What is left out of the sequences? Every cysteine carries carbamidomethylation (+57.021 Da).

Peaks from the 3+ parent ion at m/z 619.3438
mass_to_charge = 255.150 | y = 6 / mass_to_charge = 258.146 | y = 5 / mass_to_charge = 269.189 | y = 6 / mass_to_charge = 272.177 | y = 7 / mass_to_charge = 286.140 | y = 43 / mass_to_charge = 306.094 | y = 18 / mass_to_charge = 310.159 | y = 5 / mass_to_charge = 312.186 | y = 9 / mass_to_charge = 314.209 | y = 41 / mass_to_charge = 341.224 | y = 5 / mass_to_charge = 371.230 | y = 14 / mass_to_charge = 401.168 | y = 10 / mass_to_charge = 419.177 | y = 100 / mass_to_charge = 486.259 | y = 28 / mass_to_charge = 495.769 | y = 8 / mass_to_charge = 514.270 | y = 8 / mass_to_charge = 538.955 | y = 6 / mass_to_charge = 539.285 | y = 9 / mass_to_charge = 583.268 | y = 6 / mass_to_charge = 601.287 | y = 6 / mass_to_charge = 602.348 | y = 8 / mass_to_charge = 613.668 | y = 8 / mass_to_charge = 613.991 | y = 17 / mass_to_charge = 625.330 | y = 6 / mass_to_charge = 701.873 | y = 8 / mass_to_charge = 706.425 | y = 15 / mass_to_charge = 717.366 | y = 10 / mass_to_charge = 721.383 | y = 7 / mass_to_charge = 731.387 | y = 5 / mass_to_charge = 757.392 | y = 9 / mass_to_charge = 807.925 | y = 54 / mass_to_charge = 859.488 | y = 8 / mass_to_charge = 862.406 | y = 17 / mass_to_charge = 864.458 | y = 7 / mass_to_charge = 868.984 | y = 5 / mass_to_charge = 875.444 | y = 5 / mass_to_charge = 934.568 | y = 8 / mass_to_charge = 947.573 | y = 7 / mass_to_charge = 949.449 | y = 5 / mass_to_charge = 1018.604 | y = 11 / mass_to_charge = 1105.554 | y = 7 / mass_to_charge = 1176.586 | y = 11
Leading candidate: KLPDILADMKEVAEGVK
Confidence in the match: 99%
Elemental formula: C82H142N20O26S; Calculated monoisotopic mass: 1855.0125 Da; Precursor mass error: -1.6 ppm; Cleavages seen: 9 of 16; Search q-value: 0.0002; From protein: Glycerol-3-phosphate dehydrogenase [NAD(P)+] (gpsA, Q1DCL2); Location: 268-284; Observed mass: 1855.010 Da; Residues the ladder does not order: P3-D4, V12-K17
Peak annotations:
* 807.925 = y15++
* 286.140 = int(EGV)
* 486.259 = y5-NH3
* 1176.586 = y11
* 859.488 = y8
* 613.668 = parent-NH3+++
* 495.769 = y9++
* 602.348 = y6
* 701.873 = y13++
* 1105.554 = y10
* 864.458 = y16++
* 731.387 = y7

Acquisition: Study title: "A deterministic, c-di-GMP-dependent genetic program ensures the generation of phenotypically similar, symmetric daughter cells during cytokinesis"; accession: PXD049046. Sample source (organism): Myxococcus xanthus. The study asks how the diguanylate cyclase DmxA is recruited to the cell division site in Myxococcus xanthus and how its cytokinesis-timed c-di-GMP burst yields phenotypically similar daughter cells. Proximity labelling with miniTurbo-tagged baits (DmxA, FtsK) versus an sfGFP-miniTurbo control was used in cephalexin-treated cells to find divisome partners. Experimental condition: material: cells; treatment: biotin 100 µM and cephalexin 35 µg/ml; time: 4 h; medium: 1% CTT liquid medium; extract: streptavidin enrichment of biotinylated proteins, on-bead tryptic digest. The proteins underwent trypsin digestion. Mass spectrometer: Orbitrap Exploris 480. Fragmentation method: HCD.